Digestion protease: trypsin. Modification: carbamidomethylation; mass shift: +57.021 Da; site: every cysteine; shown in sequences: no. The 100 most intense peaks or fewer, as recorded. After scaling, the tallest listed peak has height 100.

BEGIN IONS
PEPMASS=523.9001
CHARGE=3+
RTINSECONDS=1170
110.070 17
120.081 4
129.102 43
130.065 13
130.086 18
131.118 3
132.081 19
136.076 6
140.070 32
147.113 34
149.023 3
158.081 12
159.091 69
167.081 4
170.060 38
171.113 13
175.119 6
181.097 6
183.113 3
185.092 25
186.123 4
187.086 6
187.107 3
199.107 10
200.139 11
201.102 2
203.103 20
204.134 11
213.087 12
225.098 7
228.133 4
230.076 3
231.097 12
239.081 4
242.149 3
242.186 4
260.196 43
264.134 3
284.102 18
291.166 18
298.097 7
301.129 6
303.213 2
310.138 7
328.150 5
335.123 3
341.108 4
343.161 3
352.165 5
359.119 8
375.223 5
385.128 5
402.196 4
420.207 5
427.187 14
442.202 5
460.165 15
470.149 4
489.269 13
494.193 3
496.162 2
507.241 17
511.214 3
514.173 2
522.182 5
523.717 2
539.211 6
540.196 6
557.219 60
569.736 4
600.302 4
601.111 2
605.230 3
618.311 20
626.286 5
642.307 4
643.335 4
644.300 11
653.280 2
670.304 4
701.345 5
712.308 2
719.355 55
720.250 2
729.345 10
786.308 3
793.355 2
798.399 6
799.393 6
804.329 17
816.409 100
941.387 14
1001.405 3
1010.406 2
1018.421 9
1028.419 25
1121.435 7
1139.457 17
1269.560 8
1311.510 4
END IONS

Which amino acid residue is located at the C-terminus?
K = lysine.

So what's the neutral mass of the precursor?
From (m/z − 1.00728) × 3 we get 1568.678 Da.

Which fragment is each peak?
110.070 (Imm-H), 129.102 (y1-H2O), 130.086 (y1-NH3), 147.113 (y1), 159.091 (Imm-W), 186.123 (y2-H2O), 187.107 (y2-NH3), 204.134 (y2), 284.102 (b2-NH3), 291.166 (y3), 301.129 (b2), 385.128 (internal SHC), 402.196 (y4-H2O), 420.207 (y4), 507.241 (y5), 514.173 (internal CHSE), 569.736 (y10-H2O²⁺), 626.286 (y6-H2O), 644.300 (y6), 804.329 (y7), 941.387 (y8), 1010.406 (y9-H2O), 1028.419 (y9), 1139.457 (y10-NH3), 1269.560 (y11)

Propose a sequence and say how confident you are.
WNLQSHCHSESGK
P(correct): 0.99
Apparently also in the isolation window: ETPTENDIK, charge 2, m/z 523.75; its peaks: 231.097 (b2), 260.196 (y2), 328.150 (b3), 375.223 (y3), 489.269 (y4), 618.311 (y5), 719.355 (y6), 816.409 (y7)